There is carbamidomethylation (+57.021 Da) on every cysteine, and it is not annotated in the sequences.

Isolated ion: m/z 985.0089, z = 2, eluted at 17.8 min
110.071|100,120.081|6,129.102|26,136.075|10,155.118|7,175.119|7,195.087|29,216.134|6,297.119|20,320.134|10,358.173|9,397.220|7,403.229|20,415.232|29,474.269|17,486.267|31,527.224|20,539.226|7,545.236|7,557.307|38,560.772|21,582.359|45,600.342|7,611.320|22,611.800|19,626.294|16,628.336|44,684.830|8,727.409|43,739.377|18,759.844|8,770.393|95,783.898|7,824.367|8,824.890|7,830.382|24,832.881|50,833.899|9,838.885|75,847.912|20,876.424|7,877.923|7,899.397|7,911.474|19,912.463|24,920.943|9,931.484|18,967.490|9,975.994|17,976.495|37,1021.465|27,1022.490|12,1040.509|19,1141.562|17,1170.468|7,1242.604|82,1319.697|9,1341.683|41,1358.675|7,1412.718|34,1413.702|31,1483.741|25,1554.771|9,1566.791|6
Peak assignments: 110.071 = imm H, 129.102 = y1-18, 216.134 = b2, 397.220 = b5-18, 403.229 = y4, 415.232 = b5, 474.269 = y5, 486.267 = b6, 557.307 = b7, 600.342 = a8, 611.320 = y6, 628.336 = b8, 727.409 = b9, 739.377 = y7, 783.898 = b17(2+), 847.912 = b18(2+), 876.424 = b19(2+), 911.474 = y9, 912.463 = b11-17, 975.994 = precursor-18(2+), 976.495 = precursor-17(2+), 1022.490 = y10-18, 1040.509 = y10, 1141.562 = y11, 1242.604 = y12, 1341.683 = y13, 1358.675 = b15, 1412.718 = y14, 1483.741 = y15, 1554.771 = y16, 1566.791 = b17
Likeliest peptide: KSGAAAAAVTTETAQHAQGAK
Estimated probability: 99%
PTMs: none; Molecular formula: C81H137N27O30; Explained intensity: 55%; From protein: Ferrochelatase, mitochondrial (FECH, P22830); Neutral mass: 1968.003 Da

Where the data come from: Taxon: Homo sapiens. Note that fragmentation was by HCD.